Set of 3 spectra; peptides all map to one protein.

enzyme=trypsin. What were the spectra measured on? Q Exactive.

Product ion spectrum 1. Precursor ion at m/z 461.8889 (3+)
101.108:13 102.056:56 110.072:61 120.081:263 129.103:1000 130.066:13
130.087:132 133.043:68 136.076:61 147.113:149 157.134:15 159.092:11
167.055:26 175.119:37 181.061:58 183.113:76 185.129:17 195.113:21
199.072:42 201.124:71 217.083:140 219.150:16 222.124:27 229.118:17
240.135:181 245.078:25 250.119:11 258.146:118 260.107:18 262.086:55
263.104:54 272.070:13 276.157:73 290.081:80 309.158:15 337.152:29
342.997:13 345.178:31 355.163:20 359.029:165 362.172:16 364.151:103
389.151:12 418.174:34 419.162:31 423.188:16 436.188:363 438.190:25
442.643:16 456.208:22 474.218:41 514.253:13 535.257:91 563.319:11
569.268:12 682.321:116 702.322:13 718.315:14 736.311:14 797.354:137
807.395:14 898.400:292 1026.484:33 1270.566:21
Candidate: LDEKTDFVC(+57.02)EK
Match confidence: 0.99
Fragment ions:
y1 147.113
y2 276.157
y3 436.188
y4 535.257
y5 682.321
y6 797.354
y7 898.400
y8 1026.484
y10 1270.566
b2 229.118
b6 702.322
y1-H2O 129.103
y1-NH3 130.087
y2-H2O 258.146
y2-NH3++ 130.066
y3-H2O 418.174
y3-NH3 419.162
y9-H2O++ 569.268
a2 201.124
parent-NH3+++ 456.208
internal TD-H2O 199.072
internal TD 217.083
internal DE 245.078
internal VC(+57.02) 260.107
internal C(+57.02)E-CO 262.086
internal DF 263.104
internal C(+57.02)E-H2O 272.070
internal C(+57.02)E 290.081
internal KTD 345.178
internal DFV 362.172
internal TDF 364.151
internal VC(+57.02)E 389.151
internal DEKT 474.218
imm(K) 101.108
imm(E) 102.056
imm(F) 120.081
imm(C(cam)) 133.043

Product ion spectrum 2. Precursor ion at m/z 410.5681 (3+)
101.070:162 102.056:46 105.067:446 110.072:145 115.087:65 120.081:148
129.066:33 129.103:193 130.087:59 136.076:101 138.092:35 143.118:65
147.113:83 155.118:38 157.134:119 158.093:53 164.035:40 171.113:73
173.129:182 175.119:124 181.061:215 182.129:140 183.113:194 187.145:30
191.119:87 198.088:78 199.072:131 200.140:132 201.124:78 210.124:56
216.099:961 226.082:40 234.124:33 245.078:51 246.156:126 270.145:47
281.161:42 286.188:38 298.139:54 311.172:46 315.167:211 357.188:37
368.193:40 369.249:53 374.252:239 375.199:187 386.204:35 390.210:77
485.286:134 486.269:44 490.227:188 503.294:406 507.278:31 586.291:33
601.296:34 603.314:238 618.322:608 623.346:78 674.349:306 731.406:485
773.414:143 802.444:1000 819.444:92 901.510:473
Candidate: ISQVALDEARK
Match confidence: 0.99
Fragment ions:
y1 147.113
y3 374.252
y4 503.294
y5 618.322
y6 731.406
y7 802.444
y8 901.510
b2 201.124
y1-H2O 129.103
y1-NH3 130.087
y2-NH3 286.188
y4-H2O 485.286
y4-NH3 486.269
y5-NH3 601.296
b2-H2O 183.113
b3-H2O 311.172
a2 173.129
internal VA-CO 143.118
internal VA 171.113
internal SQ-H2O 198.088
internal SQ 216.099
internal DE 245.078
internal SQV 315.167
internal EAR 357.188
internal SQVA 386.204
imm(Q) 101.070
imm(E) 102.056

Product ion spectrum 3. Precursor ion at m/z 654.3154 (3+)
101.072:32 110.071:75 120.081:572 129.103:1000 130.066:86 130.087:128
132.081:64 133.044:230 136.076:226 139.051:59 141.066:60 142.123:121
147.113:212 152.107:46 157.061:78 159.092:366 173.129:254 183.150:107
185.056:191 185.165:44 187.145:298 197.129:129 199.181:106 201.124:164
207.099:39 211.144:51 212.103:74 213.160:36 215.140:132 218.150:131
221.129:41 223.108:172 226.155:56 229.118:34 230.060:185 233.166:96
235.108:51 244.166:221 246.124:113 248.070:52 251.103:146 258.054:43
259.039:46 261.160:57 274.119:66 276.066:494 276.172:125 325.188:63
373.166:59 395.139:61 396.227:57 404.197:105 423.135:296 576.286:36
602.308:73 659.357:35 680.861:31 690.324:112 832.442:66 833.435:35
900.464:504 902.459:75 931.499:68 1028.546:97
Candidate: C(+57.02)DFISYFKPINATC(+57.02)PK
Match confidence: 0.99
Fragment ions:
y1 147.113
y2 244.166
y3 404.197
y5 576.286
y6 690.324
y8 900.464
b2 276.066
b3 423.135
y1-H2O 129.103
y1-NH3 130.087
y2-H2O 226.155
b2-H2O 258.054
a1 133.044
a2 248.070
a3 395.139
internal PIN 325.188
internal PINA 396.227
imm(F) 120.081
imm(Y) 136.076

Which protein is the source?
DNA topoisomerase 1 (topA, A0AAE6ISX4, Treponema phagedenis).

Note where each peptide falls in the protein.
ISQVALDEARK (318-328), LDEKTDFVCEK (581-591), CDFISYFKPINATCPK (656-671).

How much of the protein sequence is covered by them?
Coverage 5% (38/716 residues).